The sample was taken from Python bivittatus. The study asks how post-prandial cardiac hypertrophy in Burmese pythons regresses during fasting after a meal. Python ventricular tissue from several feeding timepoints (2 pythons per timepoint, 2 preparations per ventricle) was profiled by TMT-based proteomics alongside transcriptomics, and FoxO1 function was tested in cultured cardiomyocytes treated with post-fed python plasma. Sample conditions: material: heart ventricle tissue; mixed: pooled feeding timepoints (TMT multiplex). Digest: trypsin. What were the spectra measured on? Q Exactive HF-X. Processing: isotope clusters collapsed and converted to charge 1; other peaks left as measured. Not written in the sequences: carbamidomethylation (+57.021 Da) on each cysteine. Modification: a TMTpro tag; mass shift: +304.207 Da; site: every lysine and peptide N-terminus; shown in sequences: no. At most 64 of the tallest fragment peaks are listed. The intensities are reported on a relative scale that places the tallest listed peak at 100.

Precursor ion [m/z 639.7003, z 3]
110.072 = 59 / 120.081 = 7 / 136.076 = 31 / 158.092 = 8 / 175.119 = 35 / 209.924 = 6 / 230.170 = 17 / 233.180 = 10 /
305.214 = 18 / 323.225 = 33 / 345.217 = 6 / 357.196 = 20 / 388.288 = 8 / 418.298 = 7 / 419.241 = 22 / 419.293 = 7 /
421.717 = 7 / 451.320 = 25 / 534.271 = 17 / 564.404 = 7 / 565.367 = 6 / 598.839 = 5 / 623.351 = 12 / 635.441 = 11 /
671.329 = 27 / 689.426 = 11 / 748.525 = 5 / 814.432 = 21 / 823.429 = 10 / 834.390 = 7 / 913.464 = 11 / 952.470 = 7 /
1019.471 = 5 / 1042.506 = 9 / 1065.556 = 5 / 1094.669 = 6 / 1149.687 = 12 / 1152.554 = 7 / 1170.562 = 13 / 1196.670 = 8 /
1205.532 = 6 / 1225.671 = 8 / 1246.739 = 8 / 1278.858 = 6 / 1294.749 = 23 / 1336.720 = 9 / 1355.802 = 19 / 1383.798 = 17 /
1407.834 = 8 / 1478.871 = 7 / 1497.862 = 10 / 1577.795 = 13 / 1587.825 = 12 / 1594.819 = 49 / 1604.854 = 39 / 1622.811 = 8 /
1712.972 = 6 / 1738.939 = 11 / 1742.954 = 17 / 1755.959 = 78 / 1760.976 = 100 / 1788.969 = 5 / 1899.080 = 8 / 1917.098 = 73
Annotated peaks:
immonium Y	136.076
y1-NH3	158.092
y1	175.119
whole tag	305.214
y5	623.351
y7	823.429
y8	952.470
y9	1065.556
b4	1094.669
b6	1294.749
b7	1407.834
b8	1478.871
y10	1497.862
prec	1917.098
Best match: DKLEAEIATYR
Conf.: 0.99
PTMs: only the fixed ones
Calculated monoisotopic mass: 1916.0864 Da
Explained intensity: 23%
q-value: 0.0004
Protein match: Keratin, type I cytoskeletal 18 (KRT18, A0A9F2R497)
Order not fixed by the main ion series: A5-E6, T9-Y10